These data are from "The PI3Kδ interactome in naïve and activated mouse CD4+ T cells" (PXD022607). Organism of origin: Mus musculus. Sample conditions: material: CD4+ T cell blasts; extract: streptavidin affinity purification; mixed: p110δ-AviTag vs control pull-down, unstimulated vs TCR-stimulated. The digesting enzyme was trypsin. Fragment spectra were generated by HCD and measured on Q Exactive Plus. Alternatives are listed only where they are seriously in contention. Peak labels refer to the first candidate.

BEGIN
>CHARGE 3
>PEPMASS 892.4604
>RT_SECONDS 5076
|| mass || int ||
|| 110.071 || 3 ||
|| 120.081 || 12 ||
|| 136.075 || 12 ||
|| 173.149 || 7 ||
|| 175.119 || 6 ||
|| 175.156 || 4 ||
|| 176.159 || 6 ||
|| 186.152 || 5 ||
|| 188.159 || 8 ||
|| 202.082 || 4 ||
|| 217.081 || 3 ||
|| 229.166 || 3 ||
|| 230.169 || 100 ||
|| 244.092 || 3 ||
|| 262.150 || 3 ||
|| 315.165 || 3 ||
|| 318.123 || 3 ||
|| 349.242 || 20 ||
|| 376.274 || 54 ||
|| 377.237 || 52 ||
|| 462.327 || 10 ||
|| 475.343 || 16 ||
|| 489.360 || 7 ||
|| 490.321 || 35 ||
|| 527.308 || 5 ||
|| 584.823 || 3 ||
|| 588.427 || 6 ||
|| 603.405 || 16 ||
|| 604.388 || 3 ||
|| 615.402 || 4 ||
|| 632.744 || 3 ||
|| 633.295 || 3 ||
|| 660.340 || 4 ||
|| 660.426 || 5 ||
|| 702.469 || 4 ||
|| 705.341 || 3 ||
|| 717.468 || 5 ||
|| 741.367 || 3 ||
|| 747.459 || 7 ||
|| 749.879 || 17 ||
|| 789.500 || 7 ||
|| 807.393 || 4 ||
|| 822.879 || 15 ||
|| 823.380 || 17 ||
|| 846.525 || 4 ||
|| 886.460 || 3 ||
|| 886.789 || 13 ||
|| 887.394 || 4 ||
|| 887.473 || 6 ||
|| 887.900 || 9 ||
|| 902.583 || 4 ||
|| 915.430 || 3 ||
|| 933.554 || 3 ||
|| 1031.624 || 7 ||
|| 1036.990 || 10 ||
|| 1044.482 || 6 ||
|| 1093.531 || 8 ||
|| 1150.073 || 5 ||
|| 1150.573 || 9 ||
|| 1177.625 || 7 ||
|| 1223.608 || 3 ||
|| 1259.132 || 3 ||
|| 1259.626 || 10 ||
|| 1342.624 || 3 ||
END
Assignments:
376.27 → y1 +K[TMT6plex]
475.34 → y2 +V
588.43 → y3 +L
702.47 → y4 +N
789.50 → y5 +S
902.58 → y6 +I
1031.62 → y7 +E
749.88 → y11^2
807.39 → y12^2 +D
915.43 → y14^2 +SE
1036.99 → y17^2 +GSV
1093.53 → y18^2 +I
1150.07 → y19^2 +I
377.24 → b1 +[TMT6plex]-F
490.32 → b2 +I
603.41 → b3 +I
660.43 → b4 +G
747.46 → b5 +S
846.53 → b6 +V
933.55 → b7 +S
1177.63 → b9 +ED
741.37 → y11-NH3^2
349.24 → a1
462.33 → a2
886.46 → p-H2O^3
886.79 → p-NH3^3
202.08 → internal NS
217.08 → internal SE
315.17 → internal ISN
120.08 → imm F
230.17 → cleaved tag
1150.57 → y19^2+i
Best hit: [TMT6plex]-FIIGSVSEDNSEDEISNLVK[TMT6plex] with a sodium ion in place of a proton (+21.982 Da); the site is not settled
P(correct): 90%